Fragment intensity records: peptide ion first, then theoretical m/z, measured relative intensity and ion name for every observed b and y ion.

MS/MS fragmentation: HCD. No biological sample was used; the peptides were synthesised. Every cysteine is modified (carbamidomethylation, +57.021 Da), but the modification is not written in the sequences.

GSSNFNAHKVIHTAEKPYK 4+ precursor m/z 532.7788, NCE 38
[
145.0608 (350) b2
147.1128 (669) y1
310.1761 (150) y2
407.2289 (999) y3
418.7292 (130) y7 2+
487.2587 (200) y8 2+
535.3239 (290) y4
545.9704 (70) y14 3+
593.3350 (120) y10 2+
594.9932 (150) y15 3+
657.3824 (170) y11 2+
664.3665 (180) y5
725.9119 (160) y12 2+
735.4036 (280) y6
761.4304 (130) y13 2+
818.4519 (130) y14 2+
836.4512 (450) y7
891.9861 (70) y15 2+
973.5101 (260) y8
1086.5942 (90) y9
1185.6626 (120) y10
]

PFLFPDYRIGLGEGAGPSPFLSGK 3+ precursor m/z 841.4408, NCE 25
[
204.1343 (10) y2
245.1284 (290) b2
291.1663 (30) y3
358.2125 (330) b3
404.2504 (10) y4
445.2425 (10) y9 2+
505.2809 (200) b4
602.3337 (10) b5
648.3715 (20) y6
717.3607 (30) b6
753.3930 (40) b13 2+
781.9037 (10) b14 2+
817.4223 (30) b15 2+
832.4564 (50) y8
845.9330 (30) b16 2+
889.4778 (50) y9
903.4809 (210) y18 2+
937.9754 (10) b18 2+
960.5149 (10) y10
960.9943 (30) y19 2+
1009.5208 (999) y20 2+
1017.5364 (40) y11
1083.0549 (400) y21 2+
1116.5780 (10) b21 2+
1139.5969 (360) y22 2+
1203.6005 (20) y13
1213.1312 (70) y23 2+
]

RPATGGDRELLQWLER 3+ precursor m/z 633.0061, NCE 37
[
175.1190 (999) y1
304.1616 (114) y2
406.2121 (114) b8 2+
417.2456 (114) y3
426.2459 (29) b4
470.7334 (86) b9 2+
527.2755 (86) b10 2+
540.2889 (57) b6
583.8174 (171) b11 2+
603.3250 (257) y4
621.8513 (371) y9 2+
647.8467 (371) b12 2+
655.3158 (314) b7
731.3835 (228) y5
736.3862 (86) y12 2+
740.8864 (228) b13 2+
786.9101 (171) y13 2+
797.4285 (143) b14 2+
822.4286 (171) y14 2+
844.4676 (200) y6
861.9497 (228) b15 2+
870.9550 (771) y15 2+
957.5516 (171) y7
1086.5942 (114) y8
]

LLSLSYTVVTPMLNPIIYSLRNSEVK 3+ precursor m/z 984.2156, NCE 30
[
147.1128 (138) y1
227.1754 (465) b2
246.1812 (121) y2
314.2074 (396) b3
427.2915 (52) b4
514.3235 (52) b5
576.2988 (34) y5
709.9018 (310) y12 2+
732.3999 (138) y6
823.4672 (52) y14 2+
845.4839 (52) y7
888.9875 (52) y15 2+
932.5160 (207) y8
937.5139 (999) y16 2+
988.0377 (827) y17 2+
1037.5719 (448) y18 2+
1077.6190 (52) b10
1087.1061 (138) y19 2+
1095.5793 (327) y9
1137.6300 (241) y20 2+
1208.6633 (155) y10
1219.1616 (52) y21 2+
1262.6776 (52) y22 2+
1305.7123 (138) b12
1321.7474 (52) y11
1418.8002 (517) y12
1532.8431 (207) y13
]

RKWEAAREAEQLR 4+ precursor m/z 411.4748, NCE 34
[
175.1190 (330) y1
236.1450 (110) b3 2+
285.2033 (220) b2
288.2030 (160) y2
300.1717 (10) b7 3+
300.6663 (60) b4 2+
336.1848 (20) b5 2+
343.1859 (30) b8 3+
366.8650 (30) b9 3+
409.8792 (30) b10 3+
416.2616 (190) y3
449.7539 (20) b7 2+
451.2462 (50) y7 2+
471.2827 (70) b3
486.7647 (310) y8 2+
514.2752 (120) b8 2+
522.2833 (999) y9 2+
545.3042 (70) y4
549.7938 (60) b9 2+
586.8046 (529) y10 2+
600.3253 (110) b4
614.3151 (150) b10 2+
616.3413 (80) y5
678.3444 (30) b11 2+
679.8442 (70) y11 2+
743.8917 (10) y12 2+
745.3839 (80) y6
]

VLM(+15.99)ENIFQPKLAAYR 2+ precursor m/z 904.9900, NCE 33
[
175.1190 (150) y1
213.1598 (120) b2
338.1823 (80) y2
360.1952 (110) b3
409.2194 (120) y3
480.2565 (200) y4
489.2378 (50) b4
547.3113 (60) y9 2+
593.3406 (120) y5
603.2807 (110) b5
603.8533 (30) y10 2+
660.8748 (100) y11 2+
716.3647 (130) b6
721.4355 (40) y6
725.3961 (60) y12 2+
798.9138 (110) y13 2+
818.4883 (999) y7
855.4558 (80) y14 2+
863.4332 (40) b7
946.5469 (320) y8
991.4918 (20) b8
1093.6152 (809) y9
1206.6993 (230) y10
1320.7423 (160) y11
1400.7606 (20) b12
1449.7849 (150) y12
]

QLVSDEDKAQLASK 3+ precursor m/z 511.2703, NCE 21
[
147.1128 (10) y1
234.1448 (10) y2
242.1499 (50) b2
305.1819 (20) y3
341.2183 (10) b3
373.2320 (20) y7 2+
418.2660 (20) y4
430.7455 (70) y8 2+
495.2667 (90) y9 2+
546.3246 (10) y5
552.7802 (160) y10 2+
596.2962 (999) y11 2+
617.3617 (30) y6
645.8304 (450) y12 2+
702.3724 (40) y13 2+
]

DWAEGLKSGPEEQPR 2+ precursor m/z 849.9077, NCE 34
[
175.1190 (84) y1
272.1717 (265) y2
302.1135 (819) b2
373.1506 (349) b3
400.2303 (217) y3
502.1932 (72) b4
514.2620 (205) y9 2+
529.2729 (193) y4
559.2147 (205) b5
570.8040 (36) y10 2+
599.3148 (156) y11 2+
658.3155 (24) y5
663.8361 (120) y12 2+
672.2988 (84) b6
699.3546 (217) y13 2+
755.3682 (217) y6
792.3943 (156) y14 2+
812.3897 (518) y7
887.4258 (72) b8
899.4218 (999) y8
944.4472 (12) b9
1027.5167 (445) y9
1140.6007 (84) y10
1197.6222 (217) y11
1326.6648 (84) y12
1397.7019 (48) y13
]

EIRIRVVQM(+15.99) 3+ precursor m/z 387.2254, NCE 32
[
166.0532 (328) y1
334.7137 (999) b5 2+
381.2206 (104) y6 2+
384.2480 (462) b6 2+
399.2350 (45) b3
433.7822 (924) b7 2+
497.8115 (313) b8 2+
512.3191 (15) b4
767.4886 (30) b6
866.5571 (30) b7
]

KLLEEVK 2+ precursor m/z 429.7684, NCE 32
[
147.1128 (538) y1
242.1863 (77) b2
246.1812 (707) y2
355.2704 (46) b3
375.2238 (154) y3
484.3130 (61) b4
504.2664 (246) y4
613.3555 (169) b5
617.3505 (999) y5
712.4240 (77) b6
730.4345 (984) y6
]

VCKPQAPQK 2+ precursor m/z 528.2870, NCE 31
[
147.1128 (122) y1
260.1064 (428) b2
372.2242 (204) y3
398.7374 (224) y7 2+
443.2613 (102) y4
478.7527 (285) y8 2+
571.3198 (41) y5
668.3726 (999) y6
684.3497 (61) b6
796.4676 (469) y7
909.4611 (41) b8
956.4982 (61) y8
]

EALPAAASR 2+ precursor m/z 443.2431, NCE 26
[
175.1190 (10) y1
201.0870 (290) b2
262.1510 (20) y2
286.6612 (809) y6 2+
314.1711 (40) b3
333.1881 (50) y3
343.2032 (70) y7 2+
404.2252 (140) y4
475.2623 (150) y5
572.3151 (999) y6
685.3992 (60) y7
756.4363 (10) y8
]